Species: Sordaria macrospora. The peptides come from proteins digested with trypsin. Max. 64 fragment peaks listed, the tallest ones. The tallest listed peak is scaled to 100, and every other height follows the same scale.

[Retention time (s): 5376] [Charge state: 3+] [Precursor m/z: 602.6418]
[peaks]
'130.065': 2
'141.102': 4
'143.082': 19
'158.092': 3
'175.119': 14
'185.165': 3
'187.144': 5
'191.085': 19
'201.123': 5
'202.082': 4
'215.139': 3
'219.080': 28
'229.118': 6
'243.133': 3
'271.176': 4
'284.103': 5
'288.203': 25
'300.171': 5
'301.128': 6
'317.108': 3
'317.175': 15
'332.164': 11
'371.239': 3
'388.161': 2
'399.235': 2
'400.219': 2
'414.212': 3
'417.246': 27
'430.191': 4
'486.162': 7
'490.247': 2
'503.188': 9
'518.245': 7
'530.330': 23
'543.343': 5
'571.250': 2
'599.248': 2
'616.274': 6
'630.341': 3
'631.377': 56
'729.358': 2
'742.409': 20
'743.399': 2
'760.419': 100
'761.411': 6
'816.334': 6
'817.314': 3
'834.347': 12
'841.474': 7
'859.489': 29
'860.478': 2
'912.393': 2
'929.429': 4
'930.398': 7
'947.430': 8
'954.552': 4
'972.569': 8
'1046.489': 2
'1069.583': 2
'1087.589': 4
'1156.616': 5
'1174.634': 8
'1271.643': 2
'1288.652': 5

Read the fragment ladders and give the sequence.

The neutral mass calculated from the precursor m/z 602.6418 and charge 3+ is 1804.904 Da.

The y-ion series, read from the C-terminus, with a start of 19.018 (water plus a proton):
y1 175.119: +156.101 = R
y2 288.203: +113.084 = L/I
y3 417.246: +129.043 = E
y4 530.330: +113.084 = L/I
y5 631.377: +101.047 = T
y6 760.419: +129.042 = E
y7 859.489: +99.070 = V
y8 972.569: +113.080 = L/I
y9 1087.589: +115.020 = D
y10 1174.634: +87.045 = S
Subtract the last y ion from the whole peptide (MH+): 631.28 = an unassigned stretch

The b series is read from the N-terminus and starts from a proton (1.007):
b2 219.080: +218.073 = a gap that could be A + M(+15.99), or M + S
b3 332.164: +113.084 = L/I
b4 518.245: +186.081 = W
b? 834.347: +316.102 = an unassigned stretch
b? 947.430: +113.083 = L/I
b? 1046.489: +99.059 = V

Across the two ladders, b 518.245 to the complement of y 1174.634: 114.04 = N

That gives (218.073 Da)LWNSDLVETLELR; these steps do not settle the rest. Mass does not tell L from I, so L stands for either.

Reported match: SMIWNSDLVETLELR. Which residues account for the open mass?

218.073: SM, 218.073 by calculation
The whole peptide comes to 1804.903 Da, against 1804.904 measured.

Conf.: 0.99
Interpreted peaks: {"y1": 175.119, "y2": 288.203, "y3": 417.246, "y4": 530.330, "y5": 631.377, "y6": 760.419, "y7": 859.489, "y8": 972.569, "y9": 1087.589, "y10": 1174.634, "b2": 219.080, "b3": 332.164, "b4": 518.245, "b7": 834.347, "b8": 947.430, "b9": 1046.489, "y1-NH3": 158.092, "y2-NH3": 271.176, "y3-H2O": 399.235, "y3-NH3": 400.219, "y6-H2O": 742.409, "y6-NH3": 743.399, "y7-H2O": 841.474, "y8-H2O": 954.552, "y9-H2O": 1069.583, "y10-H2O": 1156.616, "y11-NH3": 1271.643, "y12-NH3²⁺": 729.358, "b7-H2O": 816.334, "b7-NH3": 817.314, "b8-NH3": 930.398, "a2": 191.085, "a4": 490.247, "int(TL-CO)": 187.144, "int(DL-CO)": 201.123, "int(NS)": 202.082, "int(TL)": 215.139, "int(DL)": 229.118, "int(LE)": 243.133, "int(IW)": 300.171, "int(WN)": 301.128, "int(NSD)": 317.108, "int(WNS)": 388.161, "int(IWN)": 414.212, "int(NSDL)": 430.191, "int(WNSD)": 503.188}